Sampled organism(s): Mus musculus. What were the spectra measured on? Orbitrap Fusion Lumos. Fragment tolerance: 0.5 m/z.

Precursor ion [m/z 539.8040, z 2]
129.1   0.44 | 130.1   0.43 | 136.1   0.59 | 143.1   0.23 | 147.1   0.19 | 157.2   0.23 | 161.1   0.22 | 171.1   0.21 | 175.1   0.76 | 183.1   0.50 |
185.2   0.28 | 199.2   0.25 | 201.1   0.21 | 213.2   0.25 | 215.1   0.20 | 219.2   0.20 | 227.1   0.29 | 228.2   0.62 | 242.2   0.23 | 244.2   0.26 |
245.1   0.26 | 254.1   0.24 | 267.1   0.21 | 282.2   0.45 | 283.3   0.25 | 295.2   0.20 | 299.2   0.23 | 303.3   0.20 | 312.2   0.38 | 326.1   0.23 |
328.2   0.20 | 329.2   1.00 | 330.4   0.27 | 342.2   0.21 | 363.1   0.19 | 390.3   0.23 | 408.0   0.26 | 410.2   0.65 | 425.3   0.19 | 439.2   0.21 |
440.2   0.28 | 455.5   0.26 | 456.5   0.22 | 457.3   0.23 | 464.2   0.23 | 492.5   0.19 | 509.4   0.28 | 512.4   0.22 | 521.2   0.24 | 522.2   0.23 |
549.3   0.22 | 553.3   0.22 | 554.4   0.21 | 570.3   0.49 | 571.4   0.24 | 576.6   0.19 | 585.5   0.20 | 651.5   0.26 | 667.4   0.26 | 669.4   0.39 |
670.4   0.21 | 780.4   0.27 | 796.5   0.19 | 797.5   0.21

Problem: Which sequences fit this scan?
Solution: [Ammonia-loss]-QAVQVLQPGR (prob. 0.99)

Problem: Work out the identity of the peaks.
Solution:
* 175.1 = y1
* 329.2 = y3
* 457.3 = y4
* 570.3 = y5
* 669.4 = y6
* 797.5 = y7
* 183.1 = b2
* 282.2 = b3
* 410.2 = b4
* 509.4 = b5
* 157.2 = y1-H2O
* 312.2 = y3-NH3
* 439.2 = y4-H2O
* 254.1 = a3
* 571.4 = y5 M+1
* 670.4 = y6 M+1

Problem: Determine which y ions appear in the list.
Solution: y1, y3, y4, y5, y6 and y7.

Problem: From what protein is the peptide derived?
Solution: FHF complex subunit HOOK-interacting protein 1B (Fhip1b, Q3U2I3), residues 880 to 889.